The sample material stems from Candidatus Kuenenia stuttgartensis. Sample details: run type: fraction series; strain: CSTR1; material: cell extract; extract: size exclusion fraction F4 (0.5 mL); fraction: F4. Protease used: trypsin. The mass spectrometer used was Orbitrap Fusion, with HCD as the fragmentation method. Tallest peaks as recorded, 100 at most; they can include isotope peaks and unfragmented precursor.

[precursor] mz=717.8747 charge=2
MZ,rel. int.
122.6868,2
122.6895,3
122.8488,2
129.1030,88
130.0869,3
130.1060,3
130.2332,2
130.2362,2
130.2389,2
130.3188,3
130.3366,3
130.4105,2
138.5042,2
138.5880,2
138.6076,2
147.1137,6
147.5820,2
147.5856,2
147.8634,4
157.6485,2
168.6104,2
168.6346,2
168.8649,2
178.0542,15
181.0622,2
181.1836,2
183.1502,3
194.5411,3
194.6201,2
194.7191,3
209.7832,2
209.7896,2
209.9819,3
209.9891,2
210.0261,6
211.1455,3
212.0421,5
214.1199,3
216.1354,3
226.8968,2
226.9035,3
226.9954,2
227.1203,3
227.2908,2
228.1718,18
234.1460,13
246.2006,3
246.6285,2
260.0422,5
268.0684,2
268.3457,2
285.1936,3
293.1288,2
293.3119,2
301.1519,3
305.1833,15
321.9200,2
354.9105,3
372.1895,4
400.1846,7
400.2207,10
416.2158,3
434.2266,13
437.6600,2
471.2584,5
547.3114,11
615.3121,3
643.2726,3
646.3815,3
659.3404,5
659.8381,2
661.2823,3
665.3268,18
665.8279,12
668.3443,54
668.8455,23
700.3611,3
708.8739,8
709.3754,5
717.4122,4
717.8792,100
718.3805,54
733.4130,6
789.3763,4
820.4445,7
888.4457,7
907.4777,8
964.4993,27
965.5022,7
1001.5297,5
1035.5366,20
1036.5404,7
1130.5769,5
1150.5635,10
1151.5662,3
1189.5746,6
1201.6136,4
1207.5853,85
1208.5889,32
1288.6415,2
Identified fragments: y1 +K (147.1137), y2 +S (234.1460), y3 +A (305.1833), y4 +E (434.2266), y5 +I (547.3114), y6 +V (646.3815), y7 +S (733.4130), y8 +S (820.4445), y9 +S (907.4777), y10 +G (964.4993), y11 +A (1035.5366), y12 +D (1150.5635), y13 +G (1207.5853), y14++ +K (668.3443), b2 +VK (228.1718), b3 +G (285.1936), b4 +D (400.2207), b5 +A (471.2584), b7 +GS (615.3121), b9 +SS (789.3763), b10 +V (888.4457), b11 +I (1001.5297), b12 +E (1130.5769), b13 +A (1201.6136), b14 +S (1288.6415), y1-H2O (129.1030), y1-NH3 (130.0869), y2-H2O (216.1354), y4-H2O (416.2158), y13-H2O (1189.5746), y14-H2O++ (659.3404), b2-NH3 (211.1455), prec-H2O++ (708.8739), prec++ (717.8792), internal-KGD (301.1519), internal-KGDA (372.1895), y1-H2O 13C (130.1060), y14-H2O++ 13C (659.8381), y14++ 13C (668.8455), prec-H2O++ 13C (709.3754), prec++ 13C (718.3805), y10 13C (965.5022), y11 13C (1036.5404), y12 13C (1151.5662), y13 13C (1208.5889)
Peptide candidates:
  VKGDAGSSSVIEASK - 99%
Calculated mass: 1433.7362 Da; Precursor mass error: -0.9 ppm; Share of listed intensity explained: 79%; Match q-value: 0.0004; Measured neutral mass: 1433.735 Da; Residues whose order the peaks leave open: none